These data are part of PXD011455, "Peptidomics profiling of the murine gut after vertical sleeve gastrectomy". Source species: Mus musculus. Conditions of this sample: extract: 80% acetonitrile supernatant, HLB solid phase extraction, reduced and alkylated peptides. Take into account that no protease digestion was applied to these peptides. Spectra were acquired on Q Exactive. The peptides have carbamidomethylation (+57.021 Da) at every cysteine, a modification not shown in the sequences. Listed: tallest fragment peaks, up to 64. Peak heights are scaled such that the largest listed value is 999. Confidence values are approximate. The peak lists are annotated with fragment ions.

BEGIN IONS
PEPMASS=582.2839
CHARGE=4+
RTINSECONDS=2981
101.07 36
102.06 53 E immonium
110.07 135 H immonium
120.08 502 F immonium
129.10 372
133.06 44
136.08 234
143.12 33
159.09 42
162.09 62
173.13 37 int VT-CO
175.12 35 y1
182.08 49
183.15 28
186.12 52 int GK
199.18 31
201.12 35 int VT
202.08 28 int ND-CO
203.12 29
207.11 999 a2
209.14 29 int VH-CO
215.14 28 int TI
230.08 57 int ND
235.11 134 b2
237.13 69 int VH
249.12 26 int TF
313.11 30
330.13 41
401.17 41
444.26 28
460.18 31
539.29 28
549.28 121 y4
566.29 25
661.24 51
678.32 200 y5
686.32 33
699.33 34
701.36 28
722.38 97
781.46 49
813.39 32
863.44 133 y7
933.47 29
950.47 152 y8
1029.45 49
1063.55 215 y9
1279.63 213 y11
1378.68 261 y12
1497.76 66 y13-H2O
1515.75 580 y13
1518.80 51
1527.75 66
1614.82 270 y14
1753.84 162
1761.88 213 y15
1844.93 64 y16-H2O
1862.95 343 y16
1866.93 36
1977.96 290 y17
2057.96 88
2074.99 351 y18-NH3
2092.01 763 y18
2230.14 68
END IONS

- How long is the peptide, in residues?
  Peptide length = 20 residues.

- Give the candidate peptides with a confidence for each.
  SFNDTFVHVTDLSGKETICR
Probability correct: 0.99
Could also be: nothing close

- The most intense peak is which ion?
  You are looking at a2 at m/z 207.11, which corresponds to the first 2 residues (SF), charge 1+, minus CO.

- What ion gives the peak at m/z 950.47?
  The ion y8 gives the peak at m/z 950.47; it corresponds to the last 8 residues (SGKETICR), charge 1+.

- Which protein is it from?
  Small ribosomal subunit protein uS11 (Rps14, P62264), residues 36 to 55.

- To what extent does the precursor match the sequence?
  The deviation from the calculated m/z of 582.2838 is +0.2 ppm.